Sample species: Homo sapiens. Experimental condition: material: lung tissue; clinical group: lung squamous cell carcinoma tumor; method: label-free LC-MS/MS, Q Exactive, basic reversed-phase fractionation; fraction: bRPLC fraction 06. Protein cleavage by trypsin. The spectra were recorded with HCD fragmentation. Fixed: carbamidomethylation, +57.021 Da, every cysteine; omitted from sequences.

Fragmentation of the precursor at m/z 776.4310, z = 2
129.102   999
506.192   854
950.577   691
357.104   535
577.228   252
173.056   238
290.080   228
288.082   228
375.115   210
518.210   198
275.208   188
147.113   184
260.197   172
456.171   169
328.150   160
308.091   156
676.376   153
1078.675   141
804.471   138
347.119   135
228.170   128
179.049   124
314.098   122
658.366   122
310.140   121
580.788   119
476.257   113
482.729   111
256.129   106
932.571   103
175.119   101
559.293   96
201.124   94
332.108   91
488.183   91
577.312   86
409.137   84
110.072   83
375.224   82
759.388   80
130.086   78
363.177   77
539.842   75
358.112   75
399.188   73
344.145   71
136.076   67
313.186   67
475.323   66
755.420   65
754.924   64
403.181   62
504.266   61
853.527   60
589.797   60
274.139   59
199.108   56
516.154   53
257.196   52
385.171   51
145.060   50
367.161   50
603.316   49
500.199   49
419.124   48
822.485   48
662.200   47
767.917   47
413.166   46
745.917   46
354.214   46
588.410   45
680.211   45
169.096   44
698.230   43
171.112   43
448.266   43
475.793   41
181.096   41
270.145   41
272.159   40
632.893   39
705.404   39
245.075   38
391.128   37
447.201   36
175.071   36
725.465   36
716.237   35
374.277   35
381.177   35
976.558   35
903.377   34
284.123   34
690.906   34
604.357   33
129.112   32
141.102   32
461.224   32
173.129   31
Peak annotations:
| m/z | ion |
|---|---|
| 147.113 | y1 +K |
| 275.208 | y2 +K |
| 374.277 | y3 +V |
| 475.323 | y4 +T |
| 588.410 | y5 +L |
| 725.465 | y6 +H |
| 853.527 | y8 +GA |
| 950.577 | y9 +P |
| 475.793 | y9 2+ |
| 1078.675 | y10 +K |
| 539.842 | y10 2+ |
| 632.893 | y12 2+ +SV |
| 173.056 | b1 +(carb)-E |
| 288.082 | b2 +D |
| 375.115 | b3 +S |
| 482.729 | b9 2+ |
| 589.797 | b11 2+ +LT |
| 129.102 | y1-H2O |
| 130.086 | y1-NH3 |
| 257.196 | y2-H2O |
| 932.571 | y9-H2O |
| 357.104 | b3-H2O |
| 456.171 | b4-H2O |
| 580.788 | b11-H2O 2+ |
| 145.060 | a1 |
| 347.119 | a3 |
| 767.917 | parent-NH3 2+ |
| 354.214 | int. KPGA |
| 363.177 | int. PGAH |
| 577.312 | int. PGAHLT |
| 110.072 | imm. H |
Interpretation: (carb)-EDSVKPGAHLTVKK, probability 0.99
PTMs: carbamylation on the N-terminus | Cleavages seen: 12 of 13 | Species: Homo sapiens | Neutral mass: 1550.847 Da | Stretches of unproven order: G7-A8